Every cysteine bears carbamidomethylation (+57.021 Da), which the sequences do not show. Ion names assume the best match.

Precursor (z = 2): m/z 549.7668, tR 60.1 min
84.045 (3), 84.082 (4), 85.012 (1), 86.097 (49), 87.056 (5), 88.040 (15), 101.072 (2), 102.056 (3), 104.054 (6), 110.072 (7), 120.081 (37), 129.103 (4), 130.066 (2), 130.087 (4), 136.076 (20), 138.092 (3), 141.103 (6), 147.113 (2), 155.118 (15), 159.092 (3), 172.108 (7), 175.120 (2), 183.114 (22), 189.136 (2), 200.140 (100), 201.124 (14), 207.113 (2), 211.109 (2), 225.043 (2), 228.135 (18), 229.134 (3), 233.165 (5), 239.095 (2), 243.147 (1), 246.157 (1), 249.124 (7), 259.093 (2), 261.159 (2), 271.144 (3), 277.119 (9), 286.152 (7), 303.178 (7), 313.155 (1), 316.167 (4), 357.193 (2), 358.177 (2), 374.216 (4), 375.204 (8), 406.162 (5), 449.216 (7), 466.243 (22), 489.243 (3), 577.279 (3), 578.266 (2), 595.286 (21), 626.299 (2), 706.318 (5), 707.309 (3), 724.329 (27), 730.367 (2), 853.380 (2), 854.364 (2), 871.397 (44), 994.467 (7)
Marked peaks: 189.14 y1, 246.16 y2, 303.18 y3, 466.24 y4, 595.29 y5, 724.33 y6, 871.40 y7, 228.14 b2, 375.20 b3, 853.38 b7, 172.11 y1-NH3, 286.15 y3-NH3, 449.22 y4-NH3, 577.28 y5-H2O, 706.32 y6-H2O, 707.31 y6-NH3, 854.36 y7-NH3, 211.11 b2-NH3, 357.19 b3-H2O, 358.18 b3-NH3, 87.06 a1, 200.14 a2, 233.17 int(LF-CO), 249.12 int(FE-CO), 259.09 int(EE), 261.16 int(LF), 277.12 int(FE), 406.16 int(FEE), 84.05 imm E-H2O, 86.10 imm L/I, 102.06 imm E, 120.08 imm F, 136.08 imm Y
Peptide: NLFEEYGGR[Methyl] [0.90]
Mods: methylation on R9 | Chemical formula: C49H71N13O16 | Theoretical neutral mass: 1097.5142 Da | Precursor mass error: +4.4 ppm | Source protein: Putative PQQ biosynthesis protein C (pqqC, Q1PYI1) | Organism: Kuenenia stuttgartiensis | Measured neutral mass: 1097.519 Da | Residues whose order the peaks leave open: N1-L2

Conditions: The study's record names Candidatus Kuenenia stuttgartensis and Candidatus Brocadia sapporoensis. The sample: material: enrichment culture biomass. The digestion used trypsin. Data were collected with HCD fragmentation on Q Exactive.